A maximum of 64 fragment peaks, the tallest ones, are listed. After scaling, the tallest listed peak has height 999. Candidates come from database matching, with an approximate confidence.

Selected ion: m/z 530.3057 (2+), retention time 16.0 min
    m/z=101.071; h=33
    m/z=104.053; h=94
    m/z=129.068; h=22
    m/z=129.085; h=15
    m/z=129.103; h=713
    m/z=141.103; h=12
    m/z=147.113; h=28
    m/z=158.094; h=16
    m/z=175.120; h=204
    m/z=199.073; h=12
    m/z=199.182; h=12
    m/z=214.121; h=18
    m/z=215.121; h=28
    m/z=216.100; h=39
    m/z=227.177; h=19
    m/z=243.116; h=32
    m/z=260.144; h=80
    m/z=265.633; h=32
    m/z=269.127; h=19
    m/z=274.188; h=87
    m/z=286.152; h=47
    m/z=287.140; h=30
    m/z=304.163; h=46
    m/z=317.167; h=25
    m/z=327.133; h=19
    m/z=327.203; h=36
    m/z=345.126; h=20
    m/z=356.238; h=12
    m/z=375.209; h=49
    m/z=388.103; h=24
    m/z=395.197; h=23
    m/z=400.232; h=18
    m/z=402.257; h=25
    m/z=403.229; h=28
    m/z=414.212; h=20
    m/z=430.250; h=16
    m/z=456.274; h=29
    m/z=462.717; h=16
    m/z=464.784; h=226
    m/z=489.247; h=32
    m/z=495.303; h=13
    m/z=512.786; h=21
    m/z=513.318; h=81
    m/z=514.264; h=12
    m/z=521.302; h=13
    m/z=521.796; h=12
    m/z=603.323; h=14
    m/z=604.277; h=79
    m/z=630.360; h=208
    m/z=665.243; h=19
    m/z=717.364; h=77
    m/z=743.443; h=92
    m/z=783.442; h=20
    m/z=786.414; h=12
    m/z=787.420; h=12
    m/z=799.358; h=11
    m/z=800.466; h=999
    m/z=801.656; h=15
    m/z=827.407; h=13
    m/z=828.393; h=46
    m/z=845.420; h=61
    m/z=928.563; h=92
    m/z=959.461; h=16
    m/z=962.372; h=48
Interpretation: MKGIVQEVR
Certainty: low, 50%
Not ruled out: MKGLVQEVR - low, 50%
These differ only by I and L, which have the same mass.
Ion assignments for the first candidate: 175.120 y1 | 274.188 y2 | 403.229 y3 | 630.360 y5 | 743.443 y6 | 800.466 y7 | 928.563 y8 | 464.784 y8²⁺ | 260.144 b2 | 317.167 b3 | 430.250 b4 | 786.414 b7 | 158.094 y1-NH3 | 514.264 y4-NH3 | 783.442 y7-NH3 | 456.274 y8-NH3²⁺ | 243.116 b2-NH3 | 402.257 a4 | 521.302 p-H2O²⁺ | 521.796 p-NH3²⁺ | 101.071 immonium Q | 104.053 immonium M

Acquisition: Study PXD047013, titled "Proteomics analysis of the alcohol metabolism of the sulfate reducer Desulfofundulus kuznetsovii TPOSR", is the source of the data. Source species: Desulfofundulus sp. TPOSR. The sample: strain: TPOSR (DSM 110707); genome: GCF_011393055.1; material: cells; treatment: lactate (20 mM) as electron donor; time: mid-exponential phase. The proteins were cleaved with trypsin. Spectra were acquired by HCD fragmentation; the instrument was Orbitrap Exploris 480.